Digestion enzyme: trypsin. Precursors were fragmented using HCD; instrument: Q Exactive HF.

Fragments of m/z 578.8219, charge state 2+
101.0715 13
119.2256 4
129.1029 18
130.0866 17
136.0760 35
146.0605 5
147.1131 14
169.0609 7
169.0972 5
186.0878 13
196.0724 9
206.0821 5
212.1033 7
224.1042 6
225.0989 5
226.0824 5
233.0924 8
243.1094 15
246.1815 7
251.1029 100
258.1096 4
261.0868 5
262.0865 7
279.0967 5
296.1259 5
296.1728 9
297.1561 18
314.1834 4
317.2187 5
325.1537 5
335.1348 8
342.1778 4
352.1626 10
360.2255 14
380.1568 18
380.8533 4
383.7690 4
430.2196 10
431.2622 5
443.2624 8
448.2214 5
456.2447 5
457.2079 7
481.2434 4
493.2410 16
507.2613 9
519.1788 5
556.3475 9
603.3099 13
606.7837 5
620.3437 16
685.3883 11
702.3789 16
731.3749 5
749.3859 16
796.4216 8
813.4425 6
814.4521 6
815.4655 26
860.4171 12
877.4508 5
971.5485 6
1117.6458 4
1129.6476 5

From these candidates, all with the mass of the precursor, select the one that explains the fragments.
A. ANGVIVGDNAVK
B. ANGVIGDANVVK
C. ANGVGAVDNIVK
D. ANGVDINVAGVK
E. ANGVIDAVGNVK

A, namely ANGVIVGDNAVK. Matched b and y ions by option: 11 for A, 8 for B, 7 for C, 8 for D and 9 for E.

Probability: 99%
Assignments: 147.1131 y1; 246.1815 y2; 317.2187 y3; 431.2622 y4; 603.3099 y6; 702.3789 y7; 815.4655 y8; 971.5485 y10; 186.0878 b2; 243.1094 b3; 342.1778 b4; 129.1029 y1-18; 130.0866 y1-17; 169.0609 b2-17; 225.0989 b3-18; 226.0824 b3-17; 325.1537 b4-17; 314.1834 a4